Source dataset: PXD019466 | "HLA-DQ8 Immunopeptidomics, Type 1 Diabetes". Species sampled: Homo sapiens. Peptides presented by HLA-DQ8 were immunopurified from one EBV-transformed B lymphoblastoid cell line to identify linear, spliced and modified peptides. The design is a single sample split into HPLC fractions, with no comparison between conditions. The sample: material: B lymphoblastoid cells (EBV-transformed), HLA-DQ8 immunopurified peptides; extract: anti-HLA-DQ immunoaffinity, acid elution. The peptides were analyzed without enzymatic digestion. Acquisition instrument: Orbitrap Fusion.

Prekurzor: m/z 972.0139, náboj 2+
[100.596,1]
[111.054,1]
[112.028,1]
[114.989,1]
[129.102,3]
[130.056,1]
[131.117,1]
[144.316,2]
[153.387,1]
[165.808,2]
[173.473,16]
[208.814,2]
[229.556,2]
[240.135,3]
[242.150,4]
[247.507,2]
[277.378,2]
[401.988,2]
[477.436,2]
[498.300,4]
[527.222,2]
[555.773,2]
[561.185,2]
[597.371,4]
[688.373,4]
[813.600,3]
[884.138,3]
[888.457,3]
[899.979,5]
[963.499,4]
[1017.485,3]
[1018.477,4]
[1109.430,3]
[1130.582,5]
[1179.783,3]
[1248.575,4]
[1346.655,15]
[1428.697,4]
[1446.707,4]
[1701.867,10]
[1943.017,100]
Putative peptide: LQKQVTDLEAEREQKQ 90%
Modifications: none; Molecular formula: C81H139N25O30; Calculated mass: 1942.0120 Da; Explained intensity: 66%; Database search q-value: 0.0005; Order taken from the database: L1-Q2, K3-Q4, T6-D7, A10-E11, R12-Q16
Peak assignments: {"1943.017": "precursor", "1346.655": "y(11)", "1701.867": "y(14)", "1130.582": "y(9)", "1428.697": "y(12)-NH3", "688.373": "y(5)", "963.499": "precursor-NH3^2", "597.371": "b(5)", "498.300": "b(4)", "242.150": "b(2)", "1017.485": "y(8)", "888.457": "y(7)"}